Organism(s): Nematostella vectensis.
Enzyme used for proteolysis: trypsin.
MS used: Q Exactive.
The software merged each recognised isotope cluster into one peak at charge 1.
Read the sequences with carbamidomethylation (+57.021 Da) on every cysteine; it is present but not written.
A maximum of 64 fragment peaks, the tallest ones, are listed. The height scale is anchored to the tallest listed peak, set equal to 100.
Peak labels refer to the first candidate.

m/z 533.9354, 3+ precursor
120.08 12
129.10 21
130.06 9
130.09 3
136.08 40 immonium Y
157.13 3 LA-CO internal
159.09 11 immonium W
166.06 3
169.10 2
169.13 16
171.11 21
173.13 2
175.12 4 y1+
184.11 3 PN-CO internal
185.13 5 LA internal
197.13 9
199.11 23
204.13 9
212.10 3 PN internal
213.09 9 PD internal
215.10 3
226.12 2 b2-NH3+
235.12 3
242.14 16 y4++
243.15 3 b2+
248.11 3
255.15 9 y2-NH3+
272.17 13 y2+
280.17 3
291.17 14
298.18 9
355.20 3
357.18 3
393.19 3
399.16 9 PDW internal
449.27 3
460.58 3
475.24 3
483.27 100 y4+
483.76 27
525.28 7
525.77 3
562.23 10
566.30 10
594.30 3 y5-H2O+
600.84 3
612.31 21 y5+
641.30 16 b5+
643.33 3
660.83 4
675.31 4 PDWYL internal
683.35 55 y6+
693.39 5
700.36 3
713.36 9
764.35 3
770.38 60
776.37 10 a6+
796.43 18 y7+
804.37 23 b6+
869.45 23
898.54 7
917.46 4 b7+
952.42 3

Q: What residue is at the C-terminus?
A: R = arginine.

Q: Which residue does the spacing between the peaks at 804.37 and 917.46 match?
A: Spacing 113.09 -> leucine or isoleucine (L/I), residue mass 113.08.

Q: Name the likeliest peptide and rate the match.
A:
- NKPDWYLAEPNPR [confident]

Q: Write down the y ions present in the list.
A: y1, y2, y4, y5, y6 and y7.

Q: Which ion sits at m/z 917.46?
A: What appears at m/z 917.46 is b7+, namely the first 7 residues (NKPDWYL), charge 1+.

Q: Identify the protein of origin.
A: Glutathione S-transferase omega (NEMVEDRAFT_v1g210927, A7SEA2), residues 53 to 65.